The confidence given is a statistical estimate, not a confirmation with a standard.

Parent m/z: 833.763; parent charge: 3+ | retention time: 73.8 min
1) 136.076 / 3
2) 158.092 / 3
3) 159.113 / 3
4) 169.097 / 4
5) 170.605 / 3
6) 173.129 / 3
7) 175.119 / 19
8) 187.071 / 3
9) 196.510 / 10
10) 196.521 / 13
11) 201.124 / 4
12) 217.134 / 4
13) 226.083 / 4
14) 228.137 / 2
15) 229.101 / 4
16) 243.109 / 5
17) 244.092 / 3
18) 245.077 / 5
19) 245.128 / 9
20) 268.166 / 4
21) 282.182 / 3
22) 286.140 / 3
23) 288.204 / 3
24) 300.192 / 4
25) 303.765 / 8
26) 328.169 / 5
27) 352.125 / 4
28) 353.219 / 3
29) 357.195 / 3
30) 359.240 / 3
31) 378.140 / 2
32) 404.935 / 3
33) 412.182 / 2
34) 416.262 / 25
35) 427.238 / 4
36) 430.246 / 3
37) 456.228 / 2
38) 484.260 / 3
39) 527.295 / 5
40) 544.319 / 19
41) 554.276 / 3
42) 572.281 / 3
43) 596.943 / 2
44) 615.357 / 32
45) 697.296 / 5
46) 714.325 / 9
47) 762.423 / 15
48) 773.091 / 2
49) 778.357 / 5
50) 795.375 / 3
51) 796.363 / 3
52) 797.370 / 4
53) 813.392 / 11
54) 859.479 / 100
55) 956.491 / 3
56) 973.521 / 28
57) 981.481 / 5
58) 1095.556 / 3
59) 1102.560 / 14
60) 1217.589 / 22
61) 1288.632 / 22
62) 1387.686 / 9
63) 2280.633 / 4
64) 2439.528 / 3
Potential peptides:
* VSNGAGPMVVSLVADENPFAQGALR: 0.99
Mods: none; Chemical formula: C108H175N31O35S; Monoisotopic mass: 2498.2588 Da; Matched intensity: 83%; Protein's organism: Equus caballus; Precursor neutral mass: 2498.267 Da
What each peak is:
1) 136.076 / 3 <unassigned>
2) 158.092 / 3 <y1-NH3>
3) 159.113 / 3 <a2>
4) 169.097 / 4 <b2-H2O>
5) 170.605 / 3 <unassigned>
6) 173.129 / 3 <int. SL-CO>
7) 175.119 / 19 <y1>
8) 187.071 / 3 <int. AD>
9) 196.510 / 10 <unassigned>
10) 196.521 / 13 <unassigned>
11) 201.124 / 4 <int. SL>
12) 217.134 / 4 <int. PF-CO>
13) 226.083 / 4 <int. EN-H2O>
14) 228.137 / 2 <unassigned>
15) 229.101 / 4 <int. PM>
16) 243.109 / 5 <int. NGA>
17) 244.092 / 3 <int. EN>
18) 245.077 / 5 <int. DE>
19) 245.128 / 9 <int. PF>
20) 268.166 / 4 <unassigned>
21) 282.182 / 3 <int. VSL-H2O>
22) 286.140 / 3 <int. VAD>
23) 288.204 / 3 <y2>
24) 300.192 / 4 <int. VSL>
25) 303.765 / 8 <unassigned>
26) 328.169 / 5 <int. PMV>
27) 352.125 / 4 <unassigned>
28) 353.219 / 3 <unassigned>
29) 357.195 / 3 <unassigned>
30) 359.240 / 3 <y3>
31) 378.140 / 2 <unassigned>
32) 404.935 / 3 <unassigned>
33) 412.182 / 2 <b5-NH3>
34) 416.262 / 25 <y4>
35) 427.238 / 4 <int. PMVV>
36) 430.246 / 3 <y8++>
37) 456.228 / 2 <unassigned>
38) 484.260 / 3 <unassigned>
39) 527.295 / 5 <y5-NH3>
40) 544.319 / 19 <y5>
41) 554.276 / 3 <unassigned>
42) 572.281 / 3 <int. PFAQGA>
43) 596.943 / 2 <unassigned>
44) 615.357 / 32 <y6>
45) 697.296 / 5 <b8-NH3>
46) 714.325 / 9 <b8>
47) 762.423 / 15 <y7>
48) 773.091 / 2 <unassigned>
49) 778.357 / 5 <unassigned>
50) 795.375 / 3 <b9-H2O>
51) 796.363 / 3 <b9-NH3>
52) 797.370 / 4 <unassigned>
53) 813.392 / 11 <b9>
54) 859.479 / 100 <y8>
55) 956.491 / 3 <y9-NH3>
56) 973.521 / 28 <y9>
57) 981.481 / 5 <b11-H2O>
58) 1095.556 / 3 <b12-NH3>
59) 1102.560 / 14 <y10>
60) 1217.589 / 22 <y11>
61) 1288.632 / 22 <y12>
62) 1387.686 / 9 <y13>
63) 2280.633 / 4 <unassigned>
64) 2439.528 / 3 <unassigned>

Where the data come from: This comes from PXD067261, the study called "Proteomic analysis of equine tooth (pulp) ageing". organism=Equus caballus. Sample conditions: material: dental pulp of cheek tooth; extract: guanidine hydrochloride extract. The digest was prepared with trypsin. Instrument of acquisition: Q Exactive HF.